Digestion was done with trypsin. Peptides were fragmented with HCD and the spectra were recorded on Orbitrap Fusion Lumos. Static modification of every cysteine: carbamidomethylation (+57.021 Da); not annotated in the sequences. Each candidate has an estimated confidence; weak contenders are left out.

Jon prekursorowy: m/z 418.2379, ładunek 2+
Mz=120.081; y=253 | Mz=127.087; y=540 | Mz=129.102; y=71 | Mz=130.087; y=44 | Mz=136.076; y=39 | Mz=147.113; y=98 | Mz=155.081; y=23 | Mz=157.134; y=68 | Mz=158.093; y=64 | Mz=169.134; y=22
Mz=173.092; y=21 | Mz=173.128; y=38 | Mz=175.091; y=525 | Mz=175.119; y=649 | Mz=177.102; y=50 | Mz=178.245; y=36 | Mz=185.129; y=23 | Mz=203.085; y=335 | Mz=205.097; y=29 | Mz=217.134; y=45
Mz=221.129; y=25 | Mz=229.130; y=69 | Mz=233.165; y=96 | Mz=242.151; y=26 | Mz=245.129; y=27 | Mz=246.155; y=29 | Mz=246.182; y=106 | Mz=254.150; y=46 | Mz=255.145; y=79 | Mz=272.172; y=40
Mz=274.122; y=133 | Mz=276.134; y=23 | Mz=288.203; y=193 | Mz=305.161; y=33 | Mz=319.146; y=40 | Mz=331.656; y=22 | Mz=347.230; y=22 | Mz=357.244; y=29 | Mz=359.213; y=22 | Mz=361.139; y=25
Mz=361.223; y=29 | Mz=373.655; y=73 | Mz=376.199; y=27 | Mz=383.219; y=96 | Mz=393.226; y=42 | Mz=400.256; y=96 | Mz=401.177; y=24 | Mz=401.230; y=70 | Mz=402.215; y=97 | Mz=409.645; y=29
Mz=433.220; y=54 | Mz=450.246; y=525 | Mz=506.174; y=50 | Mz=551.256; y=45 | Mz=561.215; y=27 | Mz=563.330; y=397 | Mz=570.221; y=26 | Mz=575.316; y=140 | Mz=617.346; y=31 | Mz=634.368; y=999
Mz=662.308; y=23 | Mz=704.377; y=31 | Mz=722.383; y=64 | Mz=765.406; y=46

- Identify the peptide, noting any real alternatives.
  LFTADLR
Certainty: fairly high

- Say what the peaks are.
  m/z 120.08: immonium F
m/z 158.09: y1-NH3
m/z 175.12: y1
m/z 233.17: a2
m/z 288.20: y2
m/z 575.32: y5
m/z 704.38: y6-H2O
m/z 722.38: y6
Probably mixed in: AMALGFAR/2 at m/z 418.73, with b2 203.09, y2 246.16, b3 274.12, y3 393.23, y4 450.25, y5 563.33, y6 634.37, y7 765.41